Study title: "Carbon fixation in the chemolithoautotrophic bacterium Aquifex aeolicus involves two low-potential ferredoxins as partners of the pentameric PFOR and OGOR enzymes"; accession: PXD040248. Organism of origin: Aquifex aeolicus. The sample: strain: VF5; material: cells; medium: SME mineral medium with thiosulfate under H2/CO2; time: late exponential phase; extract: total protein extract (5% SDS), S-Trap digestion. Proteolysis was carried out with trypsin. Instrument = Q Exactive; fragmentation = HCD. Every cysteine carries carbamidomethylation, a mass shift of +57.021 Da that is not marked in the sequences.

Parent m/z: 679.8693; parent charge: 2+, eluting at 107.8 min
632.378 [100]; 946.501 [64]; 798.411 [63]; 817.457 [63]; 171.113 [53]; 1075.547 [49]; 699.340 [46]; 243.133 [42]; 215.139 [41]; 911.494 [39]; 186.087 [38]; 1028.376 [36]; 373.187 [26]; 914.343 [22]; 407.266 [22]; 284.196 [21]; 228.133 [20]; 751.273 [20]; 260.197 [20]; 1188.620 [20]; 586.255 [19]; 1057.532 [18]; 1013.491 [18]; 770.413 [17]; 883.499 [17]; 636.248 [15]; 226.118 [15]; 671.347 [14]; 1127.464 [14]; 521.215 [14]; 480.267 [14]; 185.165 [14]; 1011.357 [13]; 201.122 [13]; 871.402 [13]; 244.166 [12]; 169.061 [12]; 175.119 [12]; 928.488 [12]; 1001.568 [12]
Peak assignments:
- y2 +IK, 260.197
- y3 +F, 407.266
- y5 +PQ, 632.378
- y7 +GQ, 817.457
- y8 +E, 946.501
- y9 +E, 1075.547
- y10 +L, 1188.620
- b2 +GI, 171.113
- b3 +L, 284.196
- y8-H2O, 928.488
- y9-H2O, 1057.532
- internal-GQ, 186.087
- internal-LE-CO, 215.139
- internal-QP, 226.118
- internal-LE, 243.133
- internal-PQF, 373.187
Candidate: GILEEGQPQFIK
Probability: 0.99
Not ruled out: none
Calculated monoisotopic mass: 1357.7242 Da; Error: -0.1 ppm; Intensity explained: 55%; Bonds covered: 7 of 11; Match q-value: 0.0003; Protein match: Cytoplasmic axial filament protein (cafA, O67311); Protein's organism: Aquifex aeolicus; Residues the ladder does not order: G1-I2, G6-Q7, P8-Q9, I11-K12